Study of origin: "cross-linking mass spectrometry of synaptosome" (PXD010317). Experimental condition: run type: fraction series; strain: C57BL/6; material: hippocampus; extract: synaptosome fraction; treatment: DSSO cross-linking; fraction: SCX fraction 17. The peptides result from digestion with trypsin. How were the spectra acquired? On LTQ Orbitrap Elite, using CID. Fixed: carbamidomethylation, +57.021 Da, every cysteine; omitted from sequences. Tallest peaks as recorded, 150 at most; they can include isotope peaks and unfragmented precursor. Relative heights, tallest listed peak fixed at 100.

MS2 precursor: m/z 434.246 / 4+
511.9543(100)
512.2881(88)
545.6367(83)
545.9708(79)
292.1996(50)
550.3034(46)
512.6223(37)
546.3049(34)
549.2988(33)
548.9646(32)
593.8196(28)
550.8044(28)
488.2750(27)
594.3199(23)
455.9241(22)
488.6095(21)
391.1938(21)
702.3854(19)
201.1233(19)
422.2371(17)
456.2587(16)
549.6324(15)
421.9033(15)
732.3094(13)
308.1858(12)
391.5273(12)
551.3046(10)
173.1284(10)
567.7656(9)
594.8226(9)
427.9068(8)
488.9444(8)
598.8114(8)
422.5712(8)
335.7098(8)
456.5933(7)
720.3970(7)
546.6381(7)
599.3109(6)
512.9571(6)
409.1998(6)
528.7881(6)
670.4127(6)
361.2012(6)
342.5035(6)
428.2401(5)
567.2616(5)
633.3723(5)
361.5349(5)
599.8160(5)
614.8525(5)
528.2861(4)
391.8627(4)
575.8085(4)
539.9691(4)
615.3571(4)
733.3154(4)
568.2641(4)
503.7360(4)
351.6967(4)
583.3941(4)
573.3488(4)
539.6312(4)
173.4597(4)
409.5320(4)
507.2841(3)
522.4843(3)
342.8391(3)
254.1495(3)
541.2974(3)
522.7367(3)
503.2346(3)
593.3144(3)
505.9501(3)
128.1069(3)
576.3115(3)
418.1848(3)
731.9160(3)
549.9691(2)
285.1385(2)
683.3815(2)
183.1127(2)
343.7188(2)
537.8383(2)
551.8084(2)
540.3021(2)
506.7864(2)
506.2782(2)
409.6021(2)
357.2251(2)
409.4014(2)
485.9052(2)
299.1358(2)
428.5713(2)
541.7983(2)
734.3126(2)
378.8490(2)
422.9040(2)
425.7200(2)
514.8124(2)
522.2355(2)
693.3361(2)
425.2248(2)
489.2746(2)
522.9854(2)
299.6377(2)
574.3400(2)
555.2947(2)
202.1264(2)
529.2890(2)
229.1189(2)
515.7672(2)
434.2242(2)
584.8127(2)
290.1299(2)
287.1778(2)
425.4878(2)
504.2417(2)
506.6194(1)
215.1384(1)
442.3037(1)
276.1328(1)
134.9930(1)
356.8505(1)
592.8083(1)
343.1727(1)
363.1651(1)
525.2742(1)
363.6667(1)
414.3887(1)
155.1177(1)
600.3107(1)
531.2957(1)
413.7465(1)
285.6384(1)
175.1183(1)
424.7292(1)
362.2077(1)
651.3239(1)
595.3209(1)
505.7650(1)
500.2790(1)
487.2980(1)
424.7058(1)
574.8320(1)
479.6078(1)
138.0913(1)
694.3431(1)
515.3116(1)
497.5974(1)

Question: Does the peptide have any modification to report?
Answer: None to report.

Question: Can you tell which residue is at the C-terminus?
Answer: Lysine (K)

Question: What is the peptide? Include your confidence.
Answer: VTAPHEATAGIIGVNRK
Certainty: 0.95

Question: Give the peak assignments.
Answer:
* 511.9543 = y15+++
* 512.2881 = y15+++ isotope
* 545.6367 = y16+++
* 545.9708 = y16+++ isotope
* 512.6223 = y15+++ 2nd isotope
* 546.3049 = y16+++ 2nd isotope
* 488.2750 = y14+++
* 455.9241 = y13+++
* 488.6095 = y14+++ isotope
* 201.1233 = b2
* 456.2587 = y13+++ isotope
* 173.1284 = a2
* 488.9444 = y14+++ 2nd isotope
* 456.5933 = y13+++ 2nd isotope
* 546.6381 = y16+++ 3rd isotope
* 512.9571 = y15+++ 3rd isotope
* 614.8525 = y12++
* 615.3571 = y12++ isotope
* 573.3488 = y5
* 254.1495 = b3-H2O
* 731.9160 = y14++
* 683.3815 = y13++
* 183.1127 = b2-H2O
* 343.7188 = y6++
* 506.2782 = b5
* 514.8124 = y10++
* 489.2746 = y14+++ 3rd isotope
* 202.1264 = b2 isotope
* 515.7672 = b11-H2O++
* 287.1778 = y5++
* 515.3116 = y10++ isotope

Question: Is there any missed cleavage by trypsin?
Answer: Uncut after R16; total 1.